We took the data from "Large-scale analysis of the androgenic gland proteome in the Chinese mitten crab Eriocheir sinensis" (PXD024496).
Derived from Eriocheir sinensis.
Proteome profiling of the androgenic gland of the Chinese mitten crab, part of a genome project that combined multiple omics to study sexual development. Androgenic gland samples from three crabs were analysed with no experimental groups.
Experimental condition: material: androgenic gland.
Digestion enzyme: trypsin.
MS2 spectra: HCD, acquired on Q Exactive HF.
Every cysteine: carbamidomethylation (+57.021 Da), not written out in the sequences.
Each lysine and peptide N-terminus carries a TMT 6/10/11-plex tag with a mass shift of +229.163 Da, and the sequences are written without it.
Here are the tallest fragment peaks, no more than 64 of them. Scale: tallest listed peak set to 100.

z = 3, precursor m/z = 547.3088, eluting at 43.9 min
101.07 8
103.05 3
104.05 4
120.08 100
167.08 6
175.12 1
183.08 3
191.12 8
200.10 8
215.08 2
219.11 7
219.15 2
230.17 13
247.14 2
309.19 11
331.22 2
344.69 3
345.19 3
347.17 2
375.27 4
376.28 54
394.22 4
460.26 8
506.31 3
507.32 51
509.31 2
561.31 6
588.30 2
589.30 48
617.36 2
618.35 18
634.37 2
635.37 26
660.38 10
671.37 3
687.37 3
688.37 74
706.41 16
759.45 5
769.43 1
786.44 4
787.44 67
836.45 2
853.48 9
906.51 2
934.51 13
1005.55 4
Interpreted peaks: y1 +K = 376.28, y2 +M = 507.32, y3 +Q = 635.37, y4 +A = 706.41, y5 +F = 853.48, y8(3+) +EVV = 394.22, b1 +T = 331.22, b2 +E = 460.26, b3 +E = 589.30, b4 +V = 688.37, b5 +V = 787.44, b6 +F = 934.51, b7 +A = 1005.55, y3-H2O = 617.36, y3-NH3 = 618.35, y4-NH3(2+) = 345.19, y5-NH3 = 836.45, b5-H2O = 769.43, a3 = 561.31, a4 = 660.38, a5 = 759.45, a6 = 906.51, internal FA-CO = 191.12, internal AQ = 200.10, internal FA = 219.11, internal VF-CO = 219.15, internal VF = 247.14, internal FAQ = 347.17, Q immonium = 101.07, M immonium = 104.05, F immonium = 120.08, whole tag = 230.17
Call: TEEVVFAQMK, 0.99
Molecular formula: C68[13C]8H124N14[15N]2O21S | Matched intensity: 92% | Backbone bonds with an ion: 9 of 9 | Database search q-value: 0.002 | Observed mass: 1638.905 Da | Stretches of unproven order: none